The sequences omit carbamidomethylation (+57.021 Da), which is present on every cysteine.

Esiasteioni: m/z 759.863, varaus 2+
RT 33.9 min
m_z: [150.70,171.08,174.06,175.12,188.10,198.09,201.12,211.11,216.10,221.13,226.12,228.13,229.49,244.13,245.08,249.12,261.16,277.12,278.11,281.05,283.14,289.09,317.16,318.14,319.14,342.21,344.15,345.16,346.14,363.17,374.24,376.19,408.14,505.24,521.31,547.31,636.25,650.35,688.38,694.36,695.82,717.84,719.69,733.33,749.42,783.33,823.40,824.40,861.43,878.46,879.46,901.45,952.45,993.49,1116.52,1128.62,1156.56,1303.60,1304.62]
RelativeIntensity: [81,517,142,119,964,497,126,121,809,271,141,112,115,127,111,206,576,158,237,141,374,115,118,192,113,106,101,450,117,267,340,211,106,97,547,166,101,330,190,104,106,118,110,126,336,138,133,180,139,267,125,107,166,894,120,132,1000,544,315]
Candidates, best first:
1. NTFYDEVEFLNK	confident, 99%
Chemical formula: C70H99N15O23
Monoisotopic mass: 1517.7038 Da
Share of listed intensity explained: 58%
Measured neutral mass: 1517.711 Da
Stretches of unproven order: N1-T2, N11-K12
Assignments: 261.16 [y2]; 374.24 [y3]; 521.31 [y4]; 650.35 [y5]; 749.42 [y6]; 878.46 [y7]; 993.49 [y8]; 1156.56 [y9]; 216.10 [b2]; 363.17 [b3]; 244.13 [y2-NH3]; 198.09 [b2-H2O]; 345.16 [b3-H2O]; 346.14 [b3-NH3]; 188.10 [a2]; 221.13 [int TF-CO]; 228.13 [int LN]; 245.08 [int DE]; 249.12 [int TF]; 344.15 [int DEV]; 376.19 [int VEF]; 408.14 [int YDE]

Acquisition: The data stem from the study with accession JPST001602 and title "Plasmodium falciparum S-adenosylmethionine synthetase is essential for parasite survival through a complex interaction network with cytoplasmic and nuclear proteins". Sample details: organism: Plasmodium falciparum; strain: NF54; extract: streptavidin pull-down of biotinylated proteins; method: nanoLC-MS/MS Orbitrap Exploris 480 DDA positive mode. Protease used: trypsin. For these spectra the fragmentation method was HCD.